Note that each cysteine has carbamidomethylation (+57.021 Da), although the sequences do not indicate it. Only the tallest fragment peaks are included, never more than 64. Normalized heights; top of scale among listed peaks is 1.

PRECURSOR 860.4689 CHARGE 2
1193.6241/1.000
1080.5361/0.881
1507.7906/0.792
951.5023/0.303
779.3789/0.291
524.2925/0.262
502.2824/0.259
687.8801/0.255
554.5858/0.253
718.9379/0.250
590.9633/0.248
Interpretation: IVSNLLENFISVSER 0.90
Calculated mass: 1718.9203 Da; Precursor error: +1.7 ppm; Bond coverage: 4 of 14; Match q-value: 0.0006; Neutral mass: 1718.923 Da; Order not fixed by the main ion series: I1-V2, S3-L5, N8-R15
Annotation: y10 = 1193.6241, y9 = 1080.5361, y13 = 1507.7906, y8 = 951.5023

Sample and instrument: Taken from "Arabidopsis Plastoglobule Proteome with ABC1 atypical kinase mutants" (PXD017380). The sample was prepared from Arabidopsis thaliana. Sample details: strain: Col-0; time: 2.5 weeks growth; medium: soil, 16 hour photoperiod. The protease used was trypsin. Run on Q Exactive.